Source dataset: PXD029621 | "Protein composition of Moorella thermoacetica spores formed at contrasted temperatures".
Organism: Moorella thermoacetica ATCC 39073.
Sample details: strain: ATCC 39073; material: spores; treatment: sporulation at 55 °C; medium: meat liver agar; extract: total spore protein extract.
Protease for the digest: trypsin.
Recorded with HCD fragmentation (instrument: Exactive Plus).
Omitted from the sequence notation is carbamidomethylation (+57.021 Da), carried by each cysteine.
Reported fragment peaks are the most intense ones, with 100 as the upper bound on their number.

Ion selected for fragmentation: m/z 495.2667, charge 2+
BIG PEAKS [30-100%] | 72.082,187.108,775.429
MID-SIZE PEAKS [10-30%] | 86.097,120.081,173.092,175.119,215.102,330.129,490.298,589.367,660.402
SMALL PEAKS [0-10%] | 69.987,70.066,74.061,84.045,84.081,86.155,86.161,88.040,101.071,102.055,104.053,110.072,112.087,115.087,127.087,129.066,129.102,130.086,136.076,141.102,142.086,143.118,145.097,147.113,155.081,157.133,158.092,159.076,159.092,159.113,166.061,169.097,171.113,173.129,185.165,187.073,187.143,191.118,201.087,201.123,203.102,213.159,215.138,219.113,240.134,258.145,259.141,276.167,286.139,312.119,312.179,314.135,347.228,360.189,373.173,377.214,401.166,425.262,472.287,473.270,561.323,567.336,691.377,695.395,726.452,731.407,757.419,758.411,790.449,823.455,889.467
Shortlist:
1. DVDAVLTTR 99%
Mods: none | Monoisotopic mass: 988.5189 Da | Error: -0.1 ppm | Explained intensity: 74% | From protein: Ferredoxin hydrogenase (Moth_1883, Q2RHA6) | Species: Moorella thermoacetica | Observed mass: 988.519 Da | Order not shown by the fragments: D1-V2
What each peak is: 72.082 [immonium V], 74.061 [immonium T], 86.097 [immonium L/I], 88.040 [a1], 112.087 [immonium R-NH3], 143.118 [internal AV-CO], 158.092 [y1-NH3], 159.076 [internal DA-CO], 171.113 [internal AV], 175.119 [y1], 185.165 [internal VL-CO], 187.073 [internal DA], 187.108 [a2], 187.143 [internal LT-CO], 203.102 [internal TT], 213.159 [internal VL], 215.102 [b2], 215.138 [internal LT], 259.141 [y2-NH3], 276.167 [y2], 286.139 [internal VDA], 312.119 [b3-H2O], 330.129 [b3], 360.189 [y3-NH3], 373.173 [a4], 377.214 [y3], 401.166 [b4], 472.287 [y4-H2O], 473.270 [y4-NH3], 490.298 [y4], 589.367 [y5], 660.402 [y6], 757.419 [y7-H2O], 758.411 [y7-NH3], 775.429 [y7]